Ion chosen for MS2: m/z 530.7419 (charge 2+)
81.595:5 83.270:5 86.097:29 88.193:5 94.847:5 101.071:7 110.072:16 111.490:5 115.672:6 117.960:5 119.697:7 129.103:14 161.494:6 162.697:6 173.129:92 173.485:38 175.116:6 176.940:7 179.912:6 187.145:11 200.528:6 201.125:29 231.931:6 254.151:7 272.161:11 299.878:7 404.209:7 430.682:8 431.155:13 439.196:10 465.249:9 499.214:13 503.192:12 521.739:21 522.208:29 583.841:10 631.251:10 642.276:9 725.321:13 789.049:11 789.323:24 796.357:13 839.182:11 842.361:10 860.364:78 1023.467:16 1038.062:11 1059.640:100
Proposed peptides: {"SLAGTQHM(ox)EA": "probable, 90%"}
Formula: C42H69N13O17S
Matched intensity: 50%
Measured neutral mass: 1059.469 Da
Residues the ladder does not order: S1-L2, G4-T5, H7-A10
Ion assignments:
86.097  L/I immonium
101.071  Q immonium
110.072  H immonium
173.129  a2
201.125  b2
254.151  b3-18
272.161  b3
430.682  y8^2+
439.196  y4-64
503.192  y4
521.739  p-18^2+
631.251  y5
725.321  y7-64
789.323  y7
796.357  y8-64
842.361  y8-18
860.364  y8

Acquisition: Organism of origin: Homo sapiens. The sample: run type: fraction series; strain: SK-N-MC expressing HLA-A*02:01; material: cells; health: Ewing sarcoma; treatment: untreated; extract: HLA class I peptides (bb7.2 immunoprecipitation); fraction: 1. Sample preparation did not include digestion with a protease. Measurements were performed with Orbitrap Fusion as the instrument.